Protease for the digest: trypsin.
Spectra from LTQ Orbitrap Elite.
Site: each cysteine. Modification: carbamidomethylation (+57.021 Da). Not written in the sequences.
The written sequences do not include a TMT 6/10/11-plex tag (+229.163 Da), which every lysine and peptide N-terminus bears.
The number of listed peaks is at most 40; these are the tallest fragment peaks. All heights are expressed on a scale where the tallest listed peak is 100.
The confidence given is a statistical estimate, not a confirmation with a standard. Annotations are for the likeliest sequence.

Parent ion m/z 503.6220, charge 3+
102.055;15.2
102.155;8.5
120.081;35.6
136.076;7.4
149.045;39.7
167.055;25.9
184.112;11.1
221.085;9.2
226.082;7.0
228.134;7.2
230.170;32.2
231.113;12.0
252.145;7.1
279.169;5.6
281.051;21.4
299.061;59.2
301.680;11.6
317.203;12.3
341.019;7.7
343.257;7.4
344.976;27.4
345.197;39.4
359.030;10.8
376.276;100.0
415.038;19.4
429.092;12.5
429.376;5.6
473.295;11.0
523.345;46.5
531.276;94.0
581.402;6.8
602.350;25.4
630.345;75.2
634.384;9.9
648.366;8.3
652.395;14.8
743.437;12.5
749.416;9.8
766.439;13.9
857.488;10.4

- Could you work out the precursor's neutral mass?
  1507.844 Da, calculated as (m/z − 1.00728) × 3.

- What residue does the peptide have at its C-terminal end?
  Lysine (K)

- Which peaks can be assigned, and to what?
  376.276 y1+ | 523.345 y2+ | 345.197 b1+ | 531.276 b2+ | 630.345 b3+ | 317.203 a1+ | 602.350 a3+ | 228.134 int LN | 102.055 E immonium | 120.081 F immonium | 230.170 whole tag

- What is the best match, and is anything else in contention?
  DWVLNEFK
P(correct): 99%

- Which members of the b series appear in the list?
  b1, b2 and b3.